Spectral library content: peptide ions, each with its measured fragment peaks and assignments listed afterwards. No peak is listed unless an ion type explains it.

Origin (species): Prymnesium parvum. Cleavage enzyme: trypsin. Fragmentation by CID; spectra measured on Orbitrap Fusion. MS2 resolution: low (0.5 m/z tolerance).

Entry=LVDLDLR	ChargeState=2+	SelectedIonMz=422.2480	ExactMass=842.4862
| Ion m/z | Relative intensity | label |
| --- | --- | --- |
| 175.19 | 2 | y(1) |
| 185.16 | 42 | a(2) |
| 213.17 | 45 | b(2) |
| 288.24 | 16 | y(2) |
| 328.21 | 6 | b(3) |
| 403.24 | 6 | y(3) |
| 404.26 | 2 | y(3) M+1 |
| 413.19 | 12 | p-18(2+) |
| 441.31 | 3 | b(4) |
| 516.34 | 6 | y(4) |
| 517.32 | 2 | y(4) M+1 |
| 556.35 | 8 | b(5) |
| 557.34 | 3 | b(5) M+1 |
| 631.41 | 100 | y(5) |
| 632.35 | 43 | y(5) M+1 |
| 730.49 | 4 | y(6) |
| 731.44 | 1 | y(6) M+1 |
ID confidence: 99%

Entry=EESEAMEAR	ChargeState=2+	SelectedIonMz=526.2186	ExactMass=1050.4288
| Ion m/z | Relative intensity | label |
| --- | --- | --- |
| 175.11 | 24 | y(1) |
| 246.11 | 55 | y(2) |
| 259.06 | 15 | b(2) |
| 328.15 | 11 | b(3)-18 |
| 375.26 | 77 | y(3) |
| 376.22 | 10 | y(3) M+1 |
| 457.15 | 37 | b(4)-18 |
| 506.28 | 45 | y(4) |
| 517.28 | 100 | p-18(2+) |
| 577.32 | 55 | y(5) |
| 578.34 | 13 | y(5) M+1 |
| 659.23 | 27 | b(6)-18 |
| 788.27 | 29 | b(7)-18 |
| 789.24 | 8 | b(7)-18 M+1 |
| 793.28 | 19 | y(7) |
| 806.41 | 7 | b(7) |
| 859.30 | 11 | b(8)-18 |
| 877.30 | 7 | b(8) |
ID confidence: 99%